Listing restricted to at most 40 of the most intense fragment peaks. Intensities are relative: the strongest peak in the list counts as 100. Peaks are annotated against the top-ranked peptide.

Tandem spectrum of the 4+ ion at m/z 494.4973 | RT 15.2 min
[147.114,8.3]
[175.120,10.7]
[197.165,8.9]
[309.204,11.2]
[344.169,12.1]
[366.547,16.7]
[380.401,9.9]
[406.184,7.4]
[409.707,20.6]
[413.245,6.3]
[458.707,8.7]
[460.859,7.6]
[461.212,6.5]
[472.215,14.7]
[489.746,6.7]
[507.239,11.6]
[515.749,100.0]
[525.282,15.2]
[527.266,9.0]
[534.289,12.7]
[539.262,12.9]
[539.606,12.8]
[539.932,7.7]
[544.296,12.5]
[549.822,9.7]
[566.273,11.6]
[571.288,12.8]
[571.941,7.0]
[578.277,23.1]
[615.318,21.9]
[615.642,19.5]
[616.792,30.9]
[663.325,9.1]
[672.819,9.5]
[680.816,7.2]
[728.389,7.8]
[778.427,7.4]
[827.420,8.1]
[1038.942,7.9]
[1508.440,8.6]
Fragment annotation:
y1 +R: 175.120
y3 +AC(+57.02): 406.184
y6++ +RQQ: 409.707
y8++ +PD: 515.749
y8+++: 344.169
y9++ +T: 566.273
y10++ +T: 616.792
y11++ +Q: 680.816
b4: 413.245
b5 +M: 544.296
b6 +A: 615.318
y7-NH3++: 458.707
y8-NH3++: 507.239
b5-NH3: 527.266
b8-NH3: 827.420
Proposed peptide: KLNGMAQTTPDRQQAC(+57.02)R [almost certain, 99%]
Precursor error: +3.9 ppm
Precursor neutral mass: 1973.960 Da

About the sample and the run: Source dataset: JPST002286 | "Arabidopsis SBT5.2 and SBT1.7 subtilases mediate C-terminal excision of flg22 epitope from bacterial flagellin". Recorded for this sample: organism: Arabidopsis thaliana; strain: Columbia; material: submerged culture medium; genotype: wild type; medium: B5 liquid medium with 1% sucrose; extract: Lys-C/trypsin digest. Digestion was done with trypsin. Data were collected with HCD fragmentation on Q Exactive.